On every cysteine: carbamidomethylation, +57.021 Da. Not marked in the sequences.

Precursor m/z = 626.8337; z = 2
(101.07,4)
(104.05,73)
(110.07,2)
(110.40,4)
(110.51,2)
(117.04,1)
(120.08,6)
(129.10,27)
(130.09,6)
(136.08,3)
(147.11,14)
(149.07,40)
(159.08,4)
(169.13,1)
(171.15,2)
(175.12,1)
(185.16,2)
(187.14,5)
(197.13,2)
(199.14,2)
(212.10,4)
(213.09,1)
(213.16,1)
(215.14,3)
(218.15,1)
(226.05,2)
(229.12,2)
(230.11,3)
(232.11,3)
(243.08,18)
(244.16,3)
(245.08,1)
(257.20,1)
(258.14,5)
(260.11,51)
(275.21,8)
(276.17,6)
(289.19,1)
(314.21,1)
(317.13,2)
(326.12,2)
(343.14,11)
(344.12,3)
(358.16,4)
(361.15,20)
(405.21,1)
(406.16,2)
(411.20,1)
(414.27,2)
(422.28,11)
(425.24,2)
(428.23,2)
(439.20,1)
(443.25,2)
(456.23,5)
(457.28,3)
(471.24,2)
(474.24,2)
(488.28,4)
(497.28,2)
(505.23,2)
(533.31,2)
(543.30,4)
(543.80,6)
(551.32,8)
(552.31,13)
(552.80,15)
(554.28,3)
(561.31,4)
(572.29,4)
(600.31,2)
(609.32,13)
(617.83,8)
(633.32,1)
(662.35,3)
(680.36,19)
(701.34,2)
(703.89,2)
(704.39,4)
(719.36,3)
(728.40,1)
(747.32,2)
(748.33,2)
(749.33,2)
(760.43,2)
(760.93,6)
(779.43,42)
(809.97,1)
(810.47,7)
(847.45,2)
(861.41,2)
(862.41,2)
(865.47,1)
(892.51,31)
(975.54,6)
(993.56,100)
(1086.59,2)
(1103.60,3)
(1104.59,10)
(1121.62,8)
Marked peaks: {"y1 +K": 147.11, "y2 +K": 275.21, "y3 +F": 422.28, "y4 +E": 551.32, "y5 +E": 680.36, "y6 +V": 779.43, "y7 +I": 892.51, "y8 +T": 993.56, "y8++": 497.28, "y9 +Q": 1121.62, "y9++": 561.31, "b2 +MQ": 260.11, "b3 +T": 361.15, "b4 +I": 474.24, "y1-H2O": 129.10, "y1-NH3": 130.09, "y2-H2O": 257.20, "y4-H2O": 533.31, "y5-H2O": 662.35, "y8-H2O++": 488.28, "y9-H2O": 1103.60, "y9-NH3": 1104.59, "y9-H2O++": 552.31, "y9-NH3++": 552.80, "b2-NH3": 243.08, "b3-H2O": 343.14, "b4-H2O": 456.23, "a2": 232.11, "parent-H2O++": 617.83, "int. IV-CO": 185.16, "int. TI-CO": 187.14, "int. TI-H2O": 197.13, "int. QT-H2O": 212.10, "int. IV": 213.16, "int. TI": 215.14, "int. VE": 229.12, "int. QT": 230.11, "int. FK": 276.17, "int. TIV": 314.21, "int. VEE": 358.16, "int. EFK": 405.21, "int. EEF": 406.16, "int. TIVE": 443.25, "int. IVEE": 471.24, "int. VEEF": 505.23, "imm(Q)": 101.07, "imm(M)": 104.05, "imm(F)": 120.08}
ID: MQTIVEEFKK, firm
Formula: C56H93N13O17S
Bond coverage: 9 of 9
Protein's organism: Bacteroides intestinalis
Order not shown by the fragments: none

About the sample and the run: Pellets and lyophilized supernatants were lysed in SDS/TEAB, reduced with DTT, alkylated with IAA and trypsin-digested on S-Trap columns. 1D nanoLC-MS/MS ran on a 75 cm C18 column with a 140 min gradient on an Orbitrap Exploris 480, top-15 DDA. Proteolysis was carried out with trypsin. Instrument used: Orbitrap Exploris 480. Fragmentation used: HCD.